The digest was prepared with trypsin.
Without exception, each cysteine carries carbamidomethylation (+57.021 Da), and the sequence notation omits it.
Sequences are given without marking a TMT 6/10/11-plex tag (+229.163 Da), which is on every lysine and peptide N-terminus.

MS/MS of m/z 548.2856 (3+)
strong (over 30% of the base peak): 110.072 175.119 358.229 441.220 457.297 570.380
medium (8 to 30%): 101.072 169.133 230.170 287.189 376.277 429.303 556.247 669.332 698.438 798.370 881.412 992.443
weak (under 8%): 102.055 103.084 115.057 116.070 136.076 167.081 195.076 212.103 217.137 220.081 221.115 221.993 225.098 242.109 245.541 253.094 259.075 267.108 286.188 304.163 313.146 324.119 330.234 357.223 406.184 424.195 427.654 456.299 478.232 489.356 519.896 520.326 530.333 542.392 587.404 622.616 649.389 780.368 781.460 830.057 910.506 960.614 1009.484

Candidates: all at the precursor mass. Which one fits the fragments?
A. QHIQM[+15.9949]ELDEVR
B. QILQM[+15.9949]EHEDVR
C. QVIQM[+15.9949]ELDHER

C fits best.

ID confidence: 0.99
Fragment annotation: 457.297 b2, 358.229 b1, 441.220 y3, 570.380 b3, 175.119 y1, 110.072 immonium H, 556.247 y4, 230.170 whole tag, 698.438 b4, 669.332 y5, 101.072 immonium Q, 881.412 y7-CH4SO, 429.303 a2, 798.370 y6, 304.163 y2, 330.234 a1, 424.195 y3-NH3, 253.094 internal DH, 102.055 immonium E, 221.115 y3++, 225.098 internal DH-CO, 267.108 internal HE, 780.368 y6-H2O